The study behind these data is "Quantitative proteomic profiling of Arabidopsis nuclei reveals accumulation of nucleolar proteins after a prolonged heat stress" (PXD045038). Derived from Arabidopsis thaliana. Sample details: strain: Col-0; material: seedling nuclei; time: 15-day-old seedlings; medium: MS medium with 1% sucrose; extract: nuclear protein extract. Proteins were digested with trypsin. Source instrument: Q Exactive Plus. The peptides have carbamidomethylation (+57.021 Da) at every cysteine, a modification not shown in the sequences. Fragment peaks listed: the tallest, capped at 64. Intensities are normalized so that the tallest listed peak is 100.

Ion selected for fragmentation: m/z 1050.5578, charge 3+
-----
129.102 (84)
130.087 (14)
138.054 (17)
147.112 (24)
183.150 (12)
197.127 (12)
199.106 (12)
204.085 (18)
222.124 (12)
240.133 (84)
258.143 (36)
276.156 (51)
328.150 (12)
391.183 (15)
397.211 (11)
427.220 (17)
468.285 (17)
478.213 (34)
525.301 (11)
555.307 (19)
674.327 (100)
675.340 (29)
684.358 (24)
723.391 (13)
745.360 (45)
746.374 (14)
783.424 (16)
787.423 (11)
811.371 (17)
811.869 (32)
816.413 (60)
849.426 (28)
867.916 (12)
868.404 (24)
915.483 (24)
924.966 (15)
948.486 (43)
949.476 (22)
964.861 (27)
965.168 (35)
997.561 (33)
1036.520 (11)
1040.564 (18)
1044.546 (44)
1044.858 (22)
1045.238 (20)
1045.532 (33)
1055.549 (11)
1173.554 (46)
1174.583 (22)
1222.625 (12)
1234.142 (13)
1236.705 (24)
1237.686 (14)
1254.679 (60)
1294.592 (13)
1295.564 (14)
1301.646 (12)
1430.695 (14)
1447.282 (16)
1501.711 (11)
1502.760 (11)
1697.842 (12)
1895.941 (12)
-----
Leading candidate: EKPITDKEVTIPTPVAEKEEVAAPVSDEK (99%)
Modified residues: none | Calculated mass: 3148.6391 Da | Precursor mass error: +4.0 ppm | Intensity explained: 66% | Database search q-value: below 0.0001 | Neutral mass: 3148.652 Da
What each peak is:
-----
129.102 (84) <y1-H2O>
130.087 (14) <y1-NH3>
138.054 (17) <?>
147.112 (24) <y1>
183.150 (12) <?>
197.127 (12) <PV internal>
199.106 (12) <PT internal>
204.085 (18) <?>
222.124 (12) <?>
240.133 (84) <b2-H2O>
258.143 (36) <b2>
276.156 (51) <y2>
328.150 (12) <?>
391.183 (15) <y3>
397.211 (11) <?>
427.220 (17) <PITD internal>
468.285 (17) <b4>
478.213 (34) <y4>
525.301 (11) <PVAEK internal>
555.307 (19) <PITDK internal>
674.327 (100) <y6>
675.340 (29) <?>
684.358 (24) <b6>
723.391 (13) <?>
745.360 (45) <y7>
746.374 (14) <?>
783.424 (16) <?>
787.423 (11) <?>
811.371 (17) <?>
811.869 (32) <?>
816.413 (60) <y8>
849.426 (28) <y16++>
867.916 (12) <?>
868.404 (24) <?>
915.483 (24) <y9>
924.966 (15) <?>
948.486 (43) <y18++>
949.476 (22) <?>
964.861 (27) <?>
965.168 (35) <?>
997.561 (33) <?>
1036.520 (11) <?>
1040.564 (18) <b9>
1044.546 (44) <p-H2O+++>
1044.858 (22) <p-NH3+++>
1045.238 (20) <?>
1045.532 (33) <?>
1055.549 (11) <y20++>
1173.554 (46) <y11>
1174.583 (22) <?>
1222.625 (12) <?>
1234.142 (13) <?>
1236.705 (24) <b11-H2O>
1237.686 (14) <b11-NH3>
1254.679 (60) <b11>
1294.592 (13) <?>
1295.564 (14) <?>
1301.646 (12) <y12>
1430.695 (14) <y13>
1447.282 (16) <?>
1501.711 (11) <y14>
1502.760 (11) <?>
1697.842 (12) <y16>
1895.941 (12) <y18>
-----